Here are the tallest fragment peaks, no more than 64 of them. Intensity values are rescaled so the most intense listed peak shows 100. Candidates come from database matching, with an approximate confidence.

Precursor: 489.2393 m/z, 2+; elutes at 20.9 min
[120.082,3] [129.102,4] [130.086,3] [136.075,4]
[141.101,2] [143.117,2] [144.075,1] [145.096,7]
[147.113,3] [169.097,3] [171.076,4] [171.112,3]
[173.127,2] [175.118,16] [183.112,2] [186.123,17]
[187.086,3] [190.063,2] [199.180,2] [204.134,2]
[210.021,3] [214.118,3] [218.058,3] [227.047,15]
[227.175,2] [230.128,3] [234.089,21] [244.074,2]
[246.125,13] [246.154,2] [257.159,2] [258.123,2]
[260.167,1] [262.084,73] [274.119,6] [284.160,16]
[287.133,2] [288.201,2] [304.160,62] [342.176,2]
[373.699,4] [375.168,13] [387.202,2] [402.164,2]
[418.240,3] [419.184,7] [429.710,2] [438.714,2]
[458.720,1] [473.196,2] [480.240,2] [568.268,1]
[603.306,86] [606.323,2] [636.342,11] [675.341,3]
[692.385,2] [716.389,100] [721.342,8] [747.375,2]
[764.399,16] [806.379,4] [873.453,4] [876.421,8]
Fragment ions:
175.118 y1 +R
304.160 y2 +E
419.184 y3 +D
603.306 y5 +LA
716.389 y6 +I
876.421 y7 +C(cam)
438.714 y7^2+
262.084 b2 +TC(cam)
375.168 b3 +I
287.133 y2-17
402.164 y3-17
473.196 y4-17
429.710 y7-18^2+
244.074 b2-18
234.089 a2
199.180 int IL-28
227.175 int IL
246.125 int C(cam)I-28
274.119 int C(cam)I
387.202 int C(cam)IL
Proposed peptide: TC(cam)ILADER
Assignment confidence: confident
Molecular formula: C39H68N12O15S | Theoretical neutral mass: 976.4648 Da | Mass error: -0.7 ppm | Matched intensity: 69% | Bonds covered: 6 of 7 | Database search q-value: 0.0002 | Protein: NOmpA Homolog (Drosophila nompA: no mechanoreceptor potential A) (noah-1, Q8T3B7) | Location: 254-261 | Observed mass: 976.464 Da | Stretches of unproven order: L4-A5

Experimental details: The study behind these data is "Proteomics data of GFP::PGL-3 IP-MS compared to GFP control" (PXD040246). The sample comes from Caenorhabditis elegans. Experimental condition: material: embryos; treatment: heat stress (26 °C); extract: GFP-Trap immunoprecipitation. For digestion, trypsin was used. For these measurements the instrument was Orbitrap Exploris 480 and fragmentation was done by HCD.